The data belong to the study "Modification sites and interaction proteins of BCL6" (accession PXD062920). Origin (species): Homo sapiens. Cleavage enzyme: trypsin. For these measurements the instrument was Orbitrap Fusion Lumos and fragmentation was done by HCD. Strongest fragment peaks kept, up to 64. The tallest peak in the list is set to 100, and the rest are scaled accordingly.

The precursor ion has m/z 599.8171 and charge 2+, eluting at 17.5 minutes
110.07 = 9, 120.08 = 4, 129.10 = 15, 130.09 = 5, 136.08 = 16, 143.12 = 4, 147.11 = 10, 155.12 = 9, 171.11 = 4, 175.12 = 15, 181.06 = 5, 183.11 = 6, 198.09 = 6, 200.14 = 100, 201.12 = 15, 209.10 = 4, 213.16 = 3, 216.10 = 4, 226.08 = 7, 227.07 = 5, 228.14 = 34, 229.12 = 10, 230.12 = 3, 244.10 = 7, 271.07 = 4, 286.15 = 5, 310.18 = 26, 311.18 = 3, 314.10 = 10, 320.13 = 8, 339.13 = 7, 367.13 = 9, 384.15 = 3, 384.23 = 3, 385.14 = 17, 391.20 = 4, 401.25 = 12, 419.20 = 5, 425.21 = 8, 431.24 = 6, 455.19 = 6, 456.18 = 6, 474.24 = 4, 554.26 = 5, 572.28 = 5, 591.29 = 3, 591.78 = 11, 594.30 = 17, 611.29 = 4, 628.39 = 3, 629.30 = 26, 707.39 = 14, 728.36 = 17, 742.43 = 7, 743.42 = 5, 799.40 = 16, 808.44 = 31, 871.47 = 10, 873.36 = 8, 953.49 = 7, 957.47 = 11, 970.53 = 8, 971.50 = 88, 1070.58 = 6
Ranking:
  (+57.02)-AVYTLYQQR (0.80)
Measured neutral mass: 1197.620 Da
Peak identities:
110.07 = 9 "n/a", 120.08 = 4 "n/a", 129.10 = 15 "n/a", 130.09 = 5 "n/a", 136.08 = 16 "immonium Y", 143.12 = 4 "n/a", 147.11 = 10 "n/a", 155.12 = 9 "n/a", 171.11 = 4 "n/a", 175.12 = 15 "y1", 181.06 = 5 "n/a", 183.11 = 6 "n/a", 198.09 = 6 "n/a", 200.14 = 100 "a2", 201.12 = 15 "n/a", 209.10 = 4 "n/a", 213.16 = 3 "n/a", 216.10 = 4 "n/a", 226.08 = 7 "n/a", 227.07 = 5 "n/a", 228.14 = 34 "b2", 229.12 = 10 "n/a", 230.12 = 3 "n/a", 244.10 = 7 "n/a", 271.07 = 4 "n/a", 286.15 = 5 "y2-NH3", 310.18 = 26 "n/a", 311.18 = 3 "n/a", 314.10 = 10 "n/a", 320.13 = 8 "n/a", 339.13 = 7 "n/a", 367.13 = 9 "n/a", 384.15 = 3 "n/a", 384.23 = 3 "n/a", 385.14 = 17 "n/a", 391.20 = 4 "b3", 401.25 = 12 "n/a", 419.20 = 5 "n/a", 425.21 = 8 "n/a", 431.24 = 6 "y3", 455.19 = 6 "n/a", 456.18 = 6 "n/a", 474.24 = 4 "b4-H2O", 554.26 = 5 "n/a", 572.28 = 5 "n/a", 591.29 = 3 "n/a", 591.78 = 11 "n/a", 594.30 = 17 "y4", 611.29 = 4 "n/a", 628.39 = 3 "n/a", 629.30 = 26 "n/a", 707.39 = 14 "y5", 728.36 = 17 "n/a", 742.43 = 7 "n/a", 743.42 = 5 "n/a", 799.40 = 16 "n/a", 808.44 = 31 "y6", 871.47 = 10 "n/a", 873.36 = 8 "n/a", 953.49 = 7 "y7-H2O", 957.47 = 11 "n/a", 970.53 = 8 "n/a", 971.50 = 88 "y7", 1070.58 = 6 "y8"